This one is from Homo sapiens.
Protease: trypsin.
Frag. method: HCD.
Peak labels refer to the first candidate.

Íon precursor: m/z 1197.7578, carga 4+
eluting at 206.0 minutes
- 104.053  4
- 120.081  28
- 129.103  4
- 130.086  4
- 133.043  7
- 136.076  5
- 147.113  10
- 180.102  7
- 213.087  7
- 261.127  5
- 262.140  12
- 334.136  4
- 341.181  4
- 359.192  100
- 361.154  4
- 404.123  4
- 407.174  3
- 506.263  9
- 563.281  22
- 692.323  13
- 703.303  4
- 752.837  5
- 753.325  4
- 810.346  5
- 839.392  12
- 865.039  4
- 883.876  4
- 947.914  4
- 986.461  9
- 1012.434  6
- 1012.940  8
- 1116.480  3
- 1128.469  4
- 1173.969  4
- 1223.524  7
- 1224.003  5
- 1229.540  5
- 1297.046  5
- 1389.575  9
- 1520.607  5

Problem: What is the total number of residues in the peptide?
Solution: It contains 39 residues.

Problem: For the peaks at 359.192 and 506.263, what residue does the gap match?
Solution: With a residue mass of 147.068, phenylalanine (F) matches the gap of 147.071.

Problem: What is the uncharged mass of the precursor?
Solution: The neutral mass is 4787.002 Da, from (m/z − 1.00728) × 4.

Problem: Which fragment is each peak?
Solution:
y1 +K: 147.11
y2 +D: 262.14
y3 +P: 359.19
y3^2: 180.10
y4 +F: 506.26
y5 +G: 563.28
y6 +E: 692.32
y7 +F: 839.39
y8 +F: 986.46
y10 +NE: 1229.54
y11 +C[Carbamidomethyl]: 1389.58
y12 +M: 1520.61
b2 +LM[Oxidation]: 261.13
b12^2: 703.30
b13^2 +V: 752.84
b14^2 +D: 810.35
b15^2 +F: 883.88
b16^2 +Q: 947.91
b17^2 +E: 1012.43
b19^2 +YC[Carbamidomethyl]: 1173.97
b20^2 +V: 1223.52
b21^2 +F: 1297.05
y1-H2O: 129.10
y1-NH3: 130.09
y3-H2O: 341.18
int(PD): 213.09
int(LSC[Carbamidomethyl]): 361.15
int(C[Carbamidomethyl]NE): 404.12
int(C[Carbamidomethyl]VF): 407.17
imm M: 104.05
imm F: 120.08
imm C(cam): 133.04
imm Y: 136.08
b17^2 isotope: 1012.94

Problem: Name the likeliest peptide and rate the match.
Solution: LM[Oxidation]SNLDSNRDNEVDFQEYC[Carbamidomethyl]VFLSC[Carbamidomethyl]IAMMC[Carbamidomethyl]NEFFEGFPDK
Estimated confidence: high, 99%

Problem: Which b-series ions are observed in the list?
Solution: b2, b12, b13, b14, b15, b16, b17, b19, b20 and b21.

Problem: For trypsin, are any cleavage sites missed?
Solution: 1, on the C-terminal side of R9.

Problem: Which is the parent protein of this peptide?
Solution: Protein S100-A4 (S100A4, P26447), residues 58 to 96.